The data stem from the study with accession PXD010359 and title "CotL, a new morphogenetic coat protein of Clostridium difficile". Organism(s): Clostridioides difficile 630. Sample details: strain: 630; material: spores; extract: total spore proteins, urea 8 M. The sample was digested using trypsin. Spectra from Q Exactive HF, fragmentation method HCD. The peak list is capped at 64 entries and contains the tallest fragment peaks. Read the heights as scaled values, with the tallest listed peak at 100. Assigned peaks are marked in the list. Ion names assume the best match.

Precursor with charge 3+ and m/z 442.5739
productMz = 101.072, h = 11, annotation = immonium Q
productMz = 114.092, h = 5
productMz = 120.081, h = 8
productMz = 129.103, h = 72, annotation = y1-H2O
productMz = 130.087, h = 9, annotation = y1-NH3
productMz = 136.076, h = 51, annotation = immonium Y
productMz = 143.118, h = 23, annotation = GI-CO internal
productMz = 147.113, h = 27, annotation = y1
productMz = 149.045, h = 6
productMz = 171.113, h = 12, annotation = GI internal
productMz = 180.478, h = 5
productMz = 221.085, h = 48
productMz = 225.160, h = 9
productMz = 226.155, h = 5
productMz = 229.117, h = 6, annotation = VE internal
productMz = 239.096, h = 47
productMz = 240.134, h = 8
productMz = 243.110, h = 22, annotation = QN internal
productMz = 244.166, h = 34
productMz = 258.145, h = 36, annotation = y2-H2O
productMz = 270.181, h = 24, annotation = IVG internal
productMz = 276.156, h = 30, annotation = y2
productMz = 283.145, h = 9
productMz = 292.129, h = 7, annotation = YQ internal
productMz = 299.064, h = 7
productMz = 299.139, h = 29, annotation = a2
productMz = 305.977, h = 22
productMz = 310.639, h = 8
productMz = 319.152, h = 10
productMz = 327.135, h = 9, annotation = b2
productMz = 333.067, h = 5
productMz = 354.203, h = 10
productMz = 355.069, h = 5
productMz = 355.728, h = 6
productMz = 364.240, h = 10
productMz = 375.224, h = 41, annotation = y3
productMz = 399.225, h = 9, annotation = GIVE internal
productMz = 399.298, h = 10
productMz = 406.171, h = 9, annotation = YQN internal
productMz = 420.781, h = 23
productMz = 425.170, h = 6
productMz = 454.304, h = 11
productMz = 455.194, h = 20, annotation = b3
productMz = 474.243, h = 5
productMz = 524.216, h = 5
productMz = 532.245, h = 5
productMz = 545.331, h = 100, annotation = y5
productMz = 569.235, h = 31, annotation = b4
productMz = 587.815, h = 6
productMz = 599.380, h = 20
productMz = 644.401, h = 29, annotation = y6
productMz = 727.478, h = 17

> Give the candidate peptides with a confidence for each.
YYQNIVGIVEK
Confidence in the match: confident